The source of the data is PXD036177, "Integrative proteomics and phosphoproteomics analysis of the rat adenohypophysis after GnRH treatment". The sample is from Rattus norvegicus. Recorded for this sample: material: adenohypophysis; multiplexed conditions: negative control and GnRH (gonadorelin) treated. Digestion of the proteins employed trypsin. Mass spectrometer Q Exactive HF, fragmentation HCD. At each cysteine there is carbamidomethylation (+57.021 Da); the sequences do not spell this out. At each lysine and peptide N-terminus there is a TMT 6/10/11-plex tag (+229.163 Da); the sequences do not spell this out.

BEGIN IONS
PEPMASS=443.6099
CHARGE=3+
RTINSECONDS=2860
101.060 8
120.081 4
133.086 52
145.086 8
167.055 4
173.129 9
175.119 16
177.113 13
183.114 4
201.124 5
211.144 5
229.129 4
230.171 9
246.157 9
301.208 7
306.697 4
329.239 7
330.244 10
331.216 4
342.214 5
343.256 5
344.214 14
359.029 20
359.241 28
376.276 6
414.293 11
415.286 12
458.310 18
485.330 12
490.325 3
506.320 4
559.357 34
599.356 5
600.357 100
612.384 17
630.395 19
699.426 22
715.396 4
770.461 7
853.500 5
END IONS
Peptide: ALADVATVLAR, firm
Elemental formula: C56[13C]4H106N15[15N]O17
Calculated monoisotopic mass: 1327.8026 Da
Mass error: +3.9 ppm
Matched intensity: 65%
Cleavages seen: 10 of 10
Protein match: Nicastrin (Ncstn, Q8CGU6)
Residues: 485-495
Taxon: Rattus norvegicus
Precursor neutral mass: 1327.808 Da
Residues whose order the peaks leave open: none
Annotated peaks:
- 173.129: internal TV-CO
- 175.119: y1
- 183.114: internal TV-H2O
- 201.124: internal TV
- 229.129: y2-NH3
- 230.171: intact tag
- 246.157: y2
- 301.208: b1
- 306.697: y6-H2O^2
- 342.214: y3-NH3
- 359.241: y3
- 414.293: b2
- 458.310: y4
- 485.330: b3
- 559.357: y5
- 600.357: b4
- 612.384: y6-H2O
- 630.395: y6
- 699.426: b5
- 770.461: b6
- 853.500: b7-H2O